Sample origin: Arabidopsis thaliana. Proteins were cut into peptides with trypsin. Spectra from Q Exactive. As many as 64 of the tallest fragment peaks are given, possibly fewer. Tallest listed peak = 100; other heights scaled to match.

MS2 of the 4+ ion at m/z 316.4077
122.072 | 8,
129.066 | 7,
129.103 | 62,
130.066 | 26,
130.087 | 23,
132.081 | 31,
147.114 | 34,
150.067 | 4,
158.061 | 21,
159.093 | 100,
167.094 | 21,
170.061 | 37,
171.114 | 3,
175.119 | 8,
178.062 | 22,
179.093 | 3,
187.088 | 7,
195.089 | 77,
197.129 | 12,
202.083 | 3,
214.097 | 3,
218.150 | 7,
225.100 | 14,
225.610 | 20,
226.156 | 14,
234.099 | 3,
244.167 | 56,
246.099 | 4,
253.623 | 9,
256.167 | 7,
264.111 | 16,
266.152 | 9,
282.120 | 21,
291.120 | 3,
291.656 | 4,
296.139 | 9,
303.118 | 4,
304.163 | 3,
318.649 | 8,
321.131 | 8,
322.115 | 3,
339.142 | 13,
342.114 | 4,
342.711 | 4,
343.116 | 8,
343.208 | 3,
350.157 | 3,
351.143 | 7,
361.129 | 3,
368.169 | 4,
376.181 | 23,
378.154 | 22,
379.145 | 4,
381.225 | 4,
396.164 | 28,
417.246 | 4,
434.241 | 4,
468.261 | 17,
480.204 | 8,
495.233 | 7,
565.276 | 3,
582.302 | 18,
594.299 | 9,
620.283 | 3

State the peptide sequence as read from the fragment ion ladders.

The neutral mass of the precursor (m/z 316.4077, 4+) is 1261.602 Da.

y series, read from the C-terminus, starting from water plus a proton (19.018):
y1 147.114: +128.096 = K
y2 244.167: +97.053 = P
y3 381.225: +137.058 = H
y4 468.261: +87.036 = S
y5 582.302: +114.041 = N
Remainder from the last y ion to MH+: 680.31 = residues left unassigned

b ladder from the N-terminus, baseline proton = 1.007:
b2 195.089: +194.082 = a gap consistent with G + H
b3 282.120: +87.031 = S
b4 396.164: +114.044 = N
b5 495.233: +99.069 = V

Given the precursor mass, the b ion at 495.233 and the y ion at 582.302 break bonds that are 186.08 apart: W

Putting the steps together: [194.082 Da]SNVWNSHPK. This is not a full sequence.

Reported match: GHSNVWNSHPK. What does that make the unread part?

194.082 = GH (calculated 194.080)
Total: 1261.595 Da calculated, 1261.602 Da from the precursor.

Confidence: near certain
Peaks accounted for:
mz,ion
159.093,immonium W
195.089,b2
129.103,y1-H2O
244.167,y2
147.114,y1
396.164,b4
376.181,y6-NH3++
130.087,y1-NH3
378.154,b4-H2O
167.094,a2
282.120,b3
582.302,y5
468.261,y4
264.111,b3-H2O
226.156,y2-H2O
225.100,internal-HS
339.142,internal-HSN
594.299,y10-H2O++
321.131,internal-HSN-H2O
495.233,b5
368.169,a4
381.225,y3
291.656,y5++
202.083,internal-SN
565.276,y5-NH3